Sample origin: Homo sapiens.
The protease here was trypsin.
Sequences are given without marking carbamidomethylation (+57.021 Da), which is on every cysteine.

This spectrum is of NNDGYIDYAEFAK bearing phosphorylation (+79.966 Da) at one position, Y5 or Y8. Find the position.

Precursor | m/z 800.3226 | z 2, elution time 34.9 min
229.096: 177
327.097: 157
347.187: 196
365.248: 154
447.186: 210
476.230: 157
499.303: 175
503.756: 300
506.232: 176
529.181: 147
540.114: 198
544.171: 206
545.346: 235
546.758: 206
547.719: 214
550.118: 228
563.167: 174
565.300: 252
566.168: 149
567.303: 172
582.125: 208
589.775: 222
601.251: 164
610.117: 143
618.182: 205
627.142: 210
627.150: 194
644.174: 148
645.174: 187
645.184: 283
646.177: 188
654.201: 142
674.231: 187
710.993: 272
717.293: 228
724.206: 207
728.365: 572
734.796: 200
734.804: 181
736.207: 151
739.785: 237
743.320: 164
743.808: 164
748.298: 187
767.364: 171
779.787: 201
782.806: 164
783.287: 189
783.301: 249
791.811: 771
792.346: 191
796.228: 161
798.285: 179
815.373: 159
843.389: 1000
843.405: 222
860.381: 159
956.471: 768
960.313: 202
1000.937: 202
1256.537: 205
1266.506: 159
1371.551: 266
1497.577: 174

Result: site Y5, NNDGY[+79.9663]IDYAEFAK. Y5 accounts for y6+ at 728.365, y7+ at 843.389 and y8+ at 956.471, which Y8 cannot do.

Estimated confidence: confident
Assignments:
229.10: b2+
327.10: b3-NH3+
565.30: y5+
627.14: b5-NH3+
644.17: b5+
728.37: y6+
734.80: y12-NH3++
791.81: precursor-NH3++
843.39: y7+
956.47: y8+
1256.54: y10+
1371.55: y11+